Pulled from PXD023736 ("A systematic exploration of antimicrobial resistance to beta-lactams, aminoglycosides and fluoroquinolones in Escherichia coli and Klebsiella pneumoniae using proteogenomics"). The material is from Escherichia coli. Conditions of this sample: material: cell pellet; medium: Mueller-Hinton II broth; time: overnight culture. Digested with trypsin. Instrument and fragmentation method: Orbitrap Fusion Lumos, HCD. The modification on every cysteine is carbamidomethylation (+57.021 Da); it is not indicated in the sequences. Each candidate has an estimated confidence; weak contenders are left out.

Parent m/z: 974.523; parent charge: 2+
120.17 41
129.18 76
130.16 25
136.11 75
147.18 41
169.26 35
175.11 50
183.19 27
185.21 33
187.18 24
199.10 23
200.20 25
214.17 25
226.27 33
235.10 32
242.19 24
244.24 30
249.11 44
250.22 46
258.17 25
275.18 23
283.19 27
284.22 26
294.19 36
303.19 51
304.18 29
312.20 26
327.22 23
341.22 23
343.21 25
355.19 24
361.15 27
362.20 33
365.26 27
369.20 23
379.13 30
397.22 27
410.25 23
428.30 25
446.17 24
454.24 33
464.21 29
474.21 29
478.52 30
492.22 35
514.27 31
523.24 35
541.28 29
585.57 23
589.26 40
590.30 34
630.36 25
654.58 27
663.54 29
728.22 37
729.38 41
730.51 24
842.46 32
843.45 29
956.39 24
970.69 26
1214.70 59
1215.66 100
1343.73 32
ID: SM[Oxidation]SGIIQPLTIYGPQGIR via the M+1 peak - weak, 45%; STVSRVLNNESGVSQLTR via the M+1 peak - very weak, 15%; SM[Oxidation]SGIIQ[Deamidated]PLTIYGPQGIR - very weak, 5%; anything else - very weak, 35%
Precursor neutral mass: 1947.031 Da (M+1 peak)
Explained peaks, taking the likeliest candidate:
* 175.11 = y1
* 327.22 = y3-H2O
* 379.13 = b4
* 464.21 = a5
* 474.21 = b5-H2O
* 492.22 = b5
* 1214.70 = y11